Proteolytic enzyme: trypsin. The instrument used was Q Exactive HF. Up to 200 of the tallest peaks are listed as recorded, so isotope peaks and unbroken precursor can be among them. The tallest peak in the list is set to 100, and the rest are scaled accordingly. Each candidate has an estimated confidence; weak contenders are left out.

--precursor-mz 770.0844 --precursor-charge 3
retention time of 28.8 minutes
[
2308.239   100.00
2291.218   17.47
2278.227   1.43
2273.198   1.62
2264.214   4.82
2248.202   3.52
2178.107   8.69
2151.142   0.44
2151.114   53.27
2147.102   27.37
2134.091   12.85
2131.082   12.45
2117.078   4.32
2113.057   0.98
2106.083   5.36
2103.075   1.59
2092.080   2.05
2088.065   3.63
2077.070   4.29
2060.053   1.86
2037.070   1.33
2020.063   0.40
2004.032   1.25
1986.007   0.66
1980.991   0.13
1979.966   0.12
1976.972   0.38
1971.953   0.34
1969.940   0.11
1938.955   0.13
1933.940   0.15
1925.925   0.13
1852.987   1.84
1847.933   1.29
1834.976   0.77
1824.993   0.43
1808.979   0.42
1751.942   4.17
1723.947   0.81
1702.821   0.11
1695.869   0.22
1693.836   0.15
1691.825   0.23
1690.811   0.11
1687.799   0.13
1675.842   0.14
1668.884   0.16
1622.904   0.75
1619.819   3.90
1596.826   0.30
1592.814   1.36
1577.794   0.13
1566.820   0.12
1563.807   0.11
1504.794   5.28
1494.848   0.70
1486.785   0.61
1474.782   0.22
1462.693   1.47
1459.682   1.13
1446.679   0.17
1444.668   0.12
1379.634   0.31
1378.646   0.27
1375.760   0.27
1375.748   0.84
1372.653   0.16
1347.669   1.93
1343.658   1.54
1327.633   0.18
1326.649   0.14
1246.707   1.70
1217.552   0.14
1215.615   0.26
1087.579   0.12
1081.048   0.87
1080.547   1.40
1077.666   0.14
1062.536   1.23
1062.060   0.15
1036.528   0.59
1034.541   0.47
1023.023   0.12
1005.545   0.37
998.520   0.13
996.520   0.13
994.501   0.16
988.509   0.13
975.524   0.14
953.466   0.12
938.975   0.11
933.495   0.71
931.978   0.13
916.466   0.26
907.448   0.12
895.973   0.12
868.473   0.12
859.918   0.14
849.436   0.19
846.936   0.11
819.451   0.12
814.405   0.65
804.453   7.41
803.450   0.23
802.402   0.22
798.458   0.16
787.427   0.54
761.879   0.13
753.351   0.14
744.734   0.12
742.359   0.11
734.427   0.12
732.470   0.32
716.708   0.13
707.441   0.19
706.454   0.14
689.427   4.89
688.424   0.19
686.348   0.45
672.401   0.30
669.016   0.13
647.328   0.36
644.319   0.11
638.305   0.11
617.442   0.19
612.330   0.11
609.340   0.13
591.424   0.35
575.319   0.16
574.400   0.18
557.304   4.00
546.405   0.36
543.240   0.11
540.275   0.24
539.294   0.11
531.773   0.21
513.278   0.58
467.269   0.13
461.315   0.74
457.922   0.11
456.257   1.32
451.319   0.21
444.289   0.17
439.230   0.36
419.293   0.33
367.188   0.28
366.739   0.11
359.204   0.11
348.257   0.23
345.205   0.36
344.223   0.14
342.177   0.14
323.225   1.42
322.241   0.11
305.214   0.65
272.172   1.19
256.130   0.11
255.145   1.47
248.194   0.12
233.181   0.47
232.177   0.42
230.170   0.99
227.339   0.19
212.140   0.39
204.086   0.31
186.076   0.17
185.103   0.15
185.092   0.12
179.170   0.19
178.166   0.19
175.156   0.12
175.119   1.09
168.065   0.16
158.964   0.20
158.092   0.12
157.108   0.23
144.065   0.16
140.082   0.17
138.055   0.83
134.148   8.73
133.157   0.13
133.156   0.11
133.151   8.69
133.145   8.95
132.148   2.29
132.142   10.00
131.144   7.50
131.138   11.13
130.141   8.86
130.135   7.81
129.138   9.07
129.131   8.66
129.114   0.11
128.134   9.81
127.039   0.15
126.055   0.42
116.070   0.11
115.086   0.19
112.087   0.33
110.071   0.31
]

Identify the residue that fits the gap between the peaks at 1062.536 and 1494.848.
The gap comes to 432.312. The residue that fits is lysine (K) with a TMTpro tag, residue mass 432.302.

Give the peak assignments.
175.119 y1
272.172 y2
359.204 y3
456.257 y4
557.304 y5
686.348 y6
814.405 y7
1246.707 y8
1375.748 y9
1504.794 y10
1619.819 y11
1847.933 y13
461.315 b1
574.400 b2
689.427 b3
804.453 b4
933.495 b5
1062.536 b6
531.773 b6++
1494.848 b7
1622.904 b8
1751.942 b9
1852.987 b10
975.524 b11++
2037.070 b12
157.108 y1-H2O
158.092 y1-NH3
255.145 y2-NH3
342.177 y3-NH3
439.230 y4-NH3
539.294 y5-H2O
540.275 y5-NH3
1486.785 y10-H2O
672.401 b3-NH3
787.427 b4-NH3
916.466 b5-NH3
1834.976 b10-H2O
2020.063 b12-NH3
546.405 a2
1034.541 a6
1723.947 a9
1824.993 a10
2308.239 p
112.087 imm(R-NH3)
129.114 imm(R)
305.214 cleaved tag
128.134 reporter ion
129.131 reporter ion
129.138 reporter ion
130.135 reporter ion
130.141 reporter ion
131.138 reporter ion
131.144 reporter ion
132.142 reporter ion
132.148 reporter ion
133.145 reporter ion
133.151 reporter ion
133.156 reporter ion
133.157 reporter ion
134.148 reporter ion

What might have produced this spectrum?
* (+304.21)-RLDDEEK(+304.21)QETPSPR - 0.99

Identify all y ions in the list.
y1, y2, y3, y4, y5, y6, y7, y8, y9, y10, y11 and y13.

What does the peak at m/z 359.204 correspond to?
The peak at m/z 359.204 is the ion y3, which here means the last 3 residues (SPR), charge 1+.

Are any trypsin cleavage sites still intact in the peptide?
The missed-cleavage count is 2, with no cut after R1 and K7.

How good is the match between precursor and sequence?
Calculated m/z: 770.0845; error: -0.1 ppm.